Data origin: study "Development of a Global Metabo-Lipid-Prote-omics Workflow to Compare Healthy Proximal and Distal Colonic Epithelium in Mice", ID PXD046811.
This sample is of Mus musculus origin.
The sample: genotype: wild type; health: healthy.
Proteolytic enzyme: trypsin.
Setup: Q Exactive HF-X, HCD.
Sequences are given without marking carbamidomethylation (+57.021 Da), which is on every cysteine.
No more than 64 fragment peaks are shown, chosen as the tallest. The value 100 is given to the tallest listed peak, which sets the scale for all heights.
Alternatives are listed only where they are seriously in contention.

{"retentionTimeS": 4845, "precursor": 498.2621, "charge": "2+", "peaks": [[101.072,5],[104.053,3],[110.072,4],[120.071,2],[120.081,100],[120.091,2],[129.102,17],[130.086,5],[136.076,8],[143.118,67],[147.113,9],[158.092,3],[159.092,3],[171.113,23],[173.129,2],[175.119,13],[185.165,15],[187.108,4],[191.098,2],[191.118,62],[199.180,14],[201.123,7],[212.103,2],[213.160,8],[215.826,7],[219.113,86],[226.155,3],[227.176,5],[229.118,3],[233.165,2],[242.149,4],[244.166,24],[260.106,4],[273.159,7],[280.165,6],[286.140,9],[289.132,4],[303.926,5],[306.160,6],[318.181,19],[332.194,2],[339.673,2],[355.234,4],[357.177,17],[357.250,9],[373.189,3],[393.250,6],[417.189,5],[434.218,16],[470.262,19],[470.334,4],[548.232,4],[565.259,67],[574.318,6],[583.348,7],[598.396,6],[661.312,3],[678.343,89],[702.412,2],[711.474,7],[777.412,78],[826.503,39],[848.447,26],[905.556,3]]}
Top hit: FAVLMQMR
Match probability: 99%
Modified residues: none | Molecular formula: C44H74N12O10S2 | Calculated mass: 994.5092 Da | Precursor error: +0.4 ppm | Matched intensity: 62% | Protein match: U8 snoRNA-decapping enzyme (Nudt16, Q6P3D0) | Residues: 43-50 | Observed mass: 994.510 Da | Order not fixed by the main ion series: none
What each peak is: 120.081 F immonium, 678.343 y5, 219.113 b2, 777.412 y6, 565.259 y4, 191.118 a2, 848.447 y7, 318.181 b3, 434.218 y3, 185.165 VL-CO internal, 175.119 y1, 213.160 VL internal, 306.160 y2, 101.072 Q immonium, 417.189 y3-NH3, 289.132 y2-NH3, 260.106 MQ internal, 548.232 y4-NH3, 104.053 M immonium, 661.312 y5-NH3, 158.092 y1-NH3, 373.189 LMQ internal, 339.673 y5++
Further peaks fit a co-eluting peptide: AVDLQILPK, 2+, precursor 498.81. Ions: 147.113 y1, 171.113 b2, 244.166 y2, 286.140 b3, 357.250 y3, 470.334 y4, 598.396 y5, 711.474 y6, 826.503 y7